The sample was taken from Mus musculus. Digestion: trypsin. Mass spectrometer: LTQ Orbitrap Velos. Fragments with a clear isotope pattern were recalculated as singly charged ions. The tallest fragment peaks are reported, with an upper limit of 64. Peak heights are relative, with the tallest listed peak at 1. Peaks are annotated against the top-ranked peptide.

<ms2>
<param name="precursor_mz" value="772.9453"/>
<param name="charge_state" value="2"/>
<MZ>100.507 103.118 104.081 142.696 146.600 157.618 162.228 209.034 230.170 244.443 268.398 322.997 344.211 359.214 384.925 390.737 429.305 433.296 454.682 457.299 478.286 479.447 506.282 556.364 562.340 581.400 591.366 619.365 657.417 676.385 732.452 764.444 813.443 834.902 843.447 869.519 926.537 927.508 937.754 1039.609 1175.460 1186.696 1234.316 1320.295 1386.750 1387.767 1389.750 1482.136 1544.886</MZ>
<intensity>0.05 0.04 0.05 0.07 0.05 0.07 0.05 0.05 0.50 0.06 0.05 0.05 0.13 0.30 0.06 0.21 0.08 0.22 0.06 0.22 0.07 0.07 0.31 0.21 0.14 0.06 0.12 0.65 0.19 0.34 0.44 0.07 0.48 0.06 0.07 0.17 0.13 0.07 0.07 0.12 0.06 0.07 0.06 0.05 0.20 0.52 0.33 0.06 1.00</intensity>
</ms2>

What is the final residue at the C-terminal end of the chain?
That is lysine (K).

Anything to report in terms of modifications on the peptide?
Reportable modification: yes; a TMT 6/10/11-plex tag on the N-terminus and a TMT 6/10/11-plex tag on K9.

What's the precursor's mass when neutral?
1543.876 Da, which is the difference m/z − 1.00728 multiplied by 2.

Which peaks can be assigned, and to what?
ion	m/z
tag ion	230.170
b1	359.214
y2	433.296
a2	478.286
b2	506.282
y3	562.340
a3	591.366
b3	619.365
y4	676.385
b4	732.452
parent-NH3++	764.444
y5	813.443
b5	869.519
y6	926.537
y7	1039.609
y8	1186.696
parent	1544.886

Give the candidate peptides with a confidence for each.
(+229.16)-EFLLHNEGK(+229.16) (confidence 99%)

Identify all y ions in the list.
y2, y3, y4, y5, y6, y7 and y8.

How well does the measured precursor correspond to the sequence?
Calculated m/z: 772.9455; error: -0.2 ppm.

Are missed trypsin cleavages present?
Zero missed sites.